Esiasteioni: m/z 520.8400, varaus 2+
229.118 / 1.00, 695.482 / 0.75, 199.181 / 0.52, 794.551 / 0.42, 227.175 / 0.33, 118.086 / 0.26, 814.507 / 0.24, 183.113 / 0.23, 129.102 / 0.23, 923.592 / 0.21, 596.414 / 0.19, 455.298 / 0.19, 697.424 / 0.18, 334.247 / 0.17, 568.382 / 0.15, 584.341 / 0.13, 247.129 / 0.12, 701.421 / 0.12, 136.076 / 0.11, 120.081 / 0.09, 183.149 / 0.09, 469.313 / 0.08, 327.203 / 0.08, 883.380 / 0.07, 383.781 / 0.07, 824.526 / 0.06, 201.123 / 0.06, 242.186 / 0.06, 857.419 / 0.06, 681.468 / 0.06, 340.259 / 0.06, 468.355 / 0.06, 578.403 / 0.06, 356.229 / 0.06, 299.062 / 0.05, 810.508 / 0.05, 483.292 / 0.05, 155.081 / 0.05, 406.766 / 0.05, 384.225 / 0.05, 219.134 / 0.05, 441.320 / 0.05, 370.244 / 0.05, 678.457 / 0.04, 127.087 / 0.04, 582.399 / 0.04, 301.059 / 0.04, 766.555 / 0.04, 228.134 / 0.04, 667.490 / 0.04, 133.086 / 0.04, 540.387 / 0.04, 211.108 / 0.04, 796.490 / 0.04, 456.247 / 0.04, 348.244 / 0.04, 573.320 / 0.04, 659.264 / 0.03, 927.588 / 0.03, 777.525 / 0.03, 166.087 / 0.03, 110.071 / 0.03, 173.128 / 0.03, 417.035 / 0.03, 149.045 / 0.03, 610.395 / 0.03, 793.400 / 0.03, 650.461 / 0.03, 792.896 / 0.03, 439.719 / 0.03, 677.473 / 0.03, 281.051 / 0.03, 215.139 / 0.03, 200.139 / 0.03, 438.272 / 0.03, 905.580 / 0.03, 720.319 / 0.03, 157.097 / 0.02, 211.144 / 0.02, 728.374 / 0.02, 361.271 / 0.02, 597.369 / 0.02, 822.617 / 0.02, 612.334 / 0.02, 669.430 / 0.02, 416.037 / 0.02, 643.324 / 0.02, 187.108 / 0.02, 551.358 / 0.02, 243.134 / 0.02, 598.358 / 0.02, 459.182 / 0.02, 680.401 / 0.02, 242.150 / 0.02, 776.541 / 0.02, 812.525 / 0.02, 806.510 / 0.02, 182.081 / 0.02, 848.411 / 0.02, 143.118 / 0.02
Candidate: LLIKQVVEV (near certain)
Mods: none; Precursor mass error: +1.3 ppm; Share of listed intensity explained: 61%; Bonds covered: 8 of 8; From protein: RCC1 and BTB domain-containing protein 1 (RCBTB1, Q8NDN9); Measured neutral mass: 1039.665 Da; Stretches of unproven order: none
Annotated peaks: y1 (118.086), a2 (199.181), int. QV-CO (200.139), b2 (227.175), int. QV (228.134), y2-H2O (229.118), int. IK (242.186), y2 (247.129), int. QVV (327.203), b3 (340.259), b6++ (348.244), int. KQV (356.229), int. IKQ (370.244), int. KQVV (455.298), int. QVVE (456.247), b4 (468.355), int. IKQV (469.313), y5 (573.320), b5-H2O (578.403), b5 (596.414), a6 (667.490), b6-H2O (677.473), b6-NH3 (678.457), b6 (695.482), y6 (701.421), a7 (766.555), b7-H2O (776.541), b7-NH3 (777.525), b7 (794.551), y7-H2O (796.490), y7 (814.507), b8-H2O (905.580), b8 (923.592), y8 (927.588)

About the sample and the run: The sample analysed here came from Homo sapiens. No digest: the peptides were measured without adding a protease. Instrument: Orbitrap Fusion Lumos; fragmentation: HCD.